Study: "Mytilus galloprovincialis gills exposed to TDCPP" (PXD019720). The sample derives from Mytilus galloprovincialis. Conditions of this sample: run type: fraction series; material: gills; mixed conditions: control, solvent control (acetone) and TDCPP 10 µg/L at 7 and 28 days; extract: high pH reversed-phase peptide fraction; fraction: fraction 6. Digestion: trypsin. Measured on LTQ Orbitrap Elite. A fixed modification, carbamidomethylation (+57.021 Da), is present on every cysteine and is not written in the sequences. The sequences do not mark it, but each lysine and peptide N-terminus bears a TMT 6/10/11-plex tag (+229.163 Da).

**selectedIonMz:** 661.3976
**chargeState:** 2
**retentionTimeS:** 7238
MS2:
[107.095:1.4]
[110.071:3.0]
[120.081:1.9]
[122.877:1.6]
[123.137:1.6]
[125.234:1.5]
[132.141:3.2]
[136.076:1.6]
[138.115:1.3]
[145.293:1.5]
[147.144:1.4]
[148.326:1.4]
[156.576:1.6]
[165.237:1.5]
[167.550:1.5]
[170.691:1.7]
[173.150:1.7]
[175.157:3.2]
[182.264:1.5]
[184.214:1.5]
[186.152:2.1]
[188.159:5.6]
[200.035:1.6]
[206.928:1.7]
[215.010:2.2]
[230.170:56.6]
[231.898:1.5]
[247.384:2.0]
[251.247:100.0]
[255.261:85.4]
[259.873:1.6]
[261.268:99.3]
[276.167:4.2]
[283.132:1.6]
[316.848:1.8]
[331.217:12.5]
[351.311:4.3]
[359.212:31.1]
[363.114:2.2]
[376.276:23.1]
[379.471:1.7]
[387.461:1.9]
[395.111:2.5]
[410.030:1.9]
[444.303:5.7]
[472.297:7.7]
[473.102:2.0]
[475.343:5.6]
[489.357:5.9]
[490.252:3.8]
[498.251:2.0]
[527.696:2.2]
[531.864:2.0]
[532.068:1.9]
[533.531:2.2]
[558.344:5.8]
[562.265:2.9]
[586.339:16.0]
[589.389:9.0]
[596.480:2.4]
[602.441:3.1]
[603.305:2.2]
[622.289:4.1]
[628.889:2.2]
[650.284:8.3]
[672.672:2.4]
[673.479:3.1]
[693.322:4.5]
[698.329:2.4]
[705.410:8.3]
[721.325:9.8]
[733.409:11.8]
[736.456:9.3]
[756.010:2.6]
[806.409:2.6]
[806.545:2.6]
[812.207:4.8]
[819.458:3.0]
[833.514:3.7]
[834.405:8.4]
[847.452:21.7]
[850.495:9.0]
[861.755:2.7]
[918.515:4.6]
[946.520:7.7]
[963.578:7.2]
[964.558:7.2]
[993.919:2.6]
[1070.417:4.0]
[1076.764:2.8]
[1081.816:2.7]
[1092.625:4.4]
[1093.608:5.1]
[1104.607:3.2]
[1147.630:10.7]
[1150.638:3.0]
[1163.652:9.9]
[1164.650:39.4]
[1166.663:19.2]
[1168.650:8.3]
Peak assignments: 376.276 [y1 +K], 475.343 [y2 +V], 589.389 [y3 +N], 736.456 [y4 +F], 850.495 [y5 +N], 963.578 [y6 +L], 359.212 [b1 +E], 472.297 [b2 +L], 586.339 [b3 +N], 733.409 [b4 +F], 847.452 [b5 +N], 946.520 [b6 +V], 331.217 [a1], 444.303 [a2], 558.344 [a3], 705.410 [a4], 819.458 [a5], 120.081 [imm. F], 230.170 [tag ion]
Best hit: ELNFNVK
Conf.: 99%
Other contenders: n/a
Chemical formula: C55[13C]8H102N12[15N]2O16
Calculated monoisotopic mass: 1320.7807 Da
Mass error: -0.1 ppm
Intensity explained: 30%
Protein: Kinesin-like protein 6 (MGAL_10B076304, A0A8B6FW02)
Neutral mass: 1320.781 Da
Order not shown by the fragments: none
Likely also present: EMCALLK [z=2] - 489.357 [y2], 490.252 [b2], 602.441 [y3], 650.284 [b3], 673.479 [y4], 721.325 [b4], 833.514 [y5], 834.405 [b5], 964.558 [y6]